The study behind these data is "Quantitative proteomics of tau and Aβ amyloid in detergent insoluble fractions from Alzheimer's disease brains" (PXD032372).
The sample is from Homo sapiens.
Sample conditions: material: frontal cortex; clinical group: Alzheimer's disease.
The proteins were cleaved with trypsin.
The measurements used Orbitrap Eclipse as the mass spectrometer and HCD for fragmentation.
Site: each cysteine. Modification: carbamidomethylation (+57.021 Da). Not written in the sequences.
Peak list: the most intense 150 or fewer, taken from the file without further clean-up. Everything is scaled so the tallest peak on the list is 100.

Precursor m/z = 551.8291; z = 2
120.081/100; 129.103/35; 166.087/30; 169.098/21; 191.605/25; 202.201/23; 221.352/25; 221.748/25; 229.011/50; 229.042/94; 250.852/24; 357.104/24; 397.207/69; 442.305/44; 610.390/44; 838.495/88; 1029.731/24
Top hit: KTVIPALDVF
Assignment confidence: probable
Modified residues: none
Molecular formula: C53H87N11O14
Calculated monoisotopic mass: 1101.6434 Da
Matched intensity: 53%
Cleavages seen: 4 of 9
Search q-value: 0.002
Species: Homo sapiens
Order not fixed by the main ion series: K1-I4, P5-A6, L7-D8
Identified fragments: 120.081 immonium F | 166.087 y1 | 169.098 PA internal | 397.207 PALD internal | 442.305 b4 | 610.390 b6 | 838.495 b8